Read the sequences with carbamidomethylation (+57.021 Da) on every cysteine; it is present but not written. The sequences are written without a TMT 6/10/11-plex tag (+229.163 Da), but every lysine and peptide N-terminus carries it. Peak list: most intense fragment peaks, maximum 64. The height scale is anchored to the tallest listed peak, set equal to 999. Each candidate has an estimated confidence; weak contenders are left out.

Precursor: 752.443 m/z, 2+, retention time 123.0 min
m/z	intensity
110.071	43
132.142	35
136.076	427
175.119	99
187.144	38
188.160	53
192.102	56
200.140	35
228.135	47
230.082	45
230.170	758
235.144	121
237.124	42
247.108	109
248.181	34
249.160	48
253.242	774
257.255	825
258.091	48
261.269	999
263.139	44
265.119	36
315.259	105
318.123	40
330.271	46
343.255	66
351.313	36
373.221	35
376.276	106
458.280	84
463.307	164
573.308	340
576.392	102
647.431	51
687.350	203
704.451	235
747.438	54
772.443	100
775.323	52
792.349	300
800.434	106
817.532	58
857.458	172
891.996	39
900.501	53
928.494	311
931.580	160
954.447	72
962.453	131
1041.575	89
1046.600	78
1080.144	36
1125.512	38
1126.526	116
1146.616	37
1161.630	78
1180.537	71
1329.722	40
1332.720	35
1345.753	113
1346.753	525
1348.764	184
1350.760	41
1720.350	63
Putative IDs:
#1 IDDNLGAISK 99%
Modifications: only the fixed ones
Chemical formula: C60[13C]8H116N14[15N]2O21
Theoretical neutral mass: 1502.8710 Da
Bond coverage: 9 of 9
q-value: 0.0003
Precursor neutral mass: 1502.871 Da
Residues whose order the peaks leave open: none
Marked peaks:
230.170: intact tag
315.259: a1
343.255: b1
376.276: y1
458.280: b2
463.307: y2
573.308: b3
576.392: y3
647.431: y4
687.350: b4
704.451: y5
772.443: a5
800.434: b5
817.532: y6
857.458: b6
900.501: a7
928.494: b7
931.580: y7
1041.575: b8
1046.600: y8
1161.630: y9

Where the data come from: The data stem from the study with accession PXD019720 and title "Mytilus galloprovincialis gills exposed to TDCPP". The sample is from Mytilus galloprovincialis. Conditions of this sample: run type: fraction series; material: gills; mixed conditions: control, solvent control (acetone) and TDCPP 10 µg/L at 7 and 28 days; extract: high pH reversed-phase peptide fraction; fraction: fraction 4. Enzyme used for proteolysis: trypsin. Instrument used: LTQ Orbitrap Elite.